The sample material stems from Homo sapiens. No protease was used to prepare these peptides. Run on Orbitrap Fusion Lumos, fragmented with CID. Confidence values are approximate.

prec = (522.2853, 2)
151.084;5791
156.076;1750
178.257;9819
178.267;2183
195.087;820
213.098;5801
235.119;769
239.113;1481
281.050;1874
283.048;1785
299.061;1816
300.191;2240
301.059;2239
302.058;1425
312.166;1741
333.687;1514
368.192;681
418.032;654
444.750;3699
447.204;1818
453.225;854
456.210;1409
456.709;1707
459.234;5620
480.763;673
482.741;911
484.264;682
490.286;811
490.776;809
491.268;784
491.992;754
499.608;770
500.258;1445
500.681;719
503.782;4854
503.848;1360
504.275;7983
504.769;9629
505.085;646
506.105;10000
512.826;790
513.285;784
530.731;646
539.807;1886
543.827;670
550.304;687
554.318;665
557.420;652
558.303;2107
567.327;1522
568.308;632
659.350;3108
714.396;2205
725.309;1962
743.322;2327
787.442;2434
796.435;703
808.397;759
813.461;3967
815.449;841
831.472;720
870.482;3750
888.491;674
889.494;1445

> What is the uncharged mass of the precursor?
1042.556 Da, which is the difference m/z − 1.00728 multiplied by 2.

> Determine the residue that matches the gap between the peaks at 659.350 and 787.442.
Gap of 128.092 observed, consistent with residue mass 128.095 for lysine (K).

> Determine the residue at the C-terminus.
Histidine, written H.

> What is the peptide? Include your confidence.
QQKTVFVGH
Chance of being right: 99%

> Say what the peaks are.
- 213.10: y(2)
- 459.23: y(4)
- 813.46: b(7)-H2O
- 870.48: b(8)-H2O
- 444.75: b(8)^2
- 659.35: y(6)
- 787.44: y(7)
- 714.40: b(6)-H2O
- 558.30: y(5)
- 156.08: y(1)
- 312.17: y(3)
- 567.33: b(5)-H2O
- 239.11: b(2)-H2O
- 195.09: y(2)-H2O
- 513.29: precursor-H2O^2
- 831.47: b(7)
- 368.19: b(3)-NH3
- 888.49: b(8)
- 568.31: b(5)-NH3

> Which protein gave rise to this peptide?
Guanine nucleotide-binding protein G(I)/G(S)/G(T) subunit beta-3 (GNB3, P16520), residues 175 to 183.

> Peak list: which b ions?
b7 and b8.

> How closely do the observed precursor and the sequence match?
The theoretical m/z is 522.2853, which gives an error of +0.1 ppm.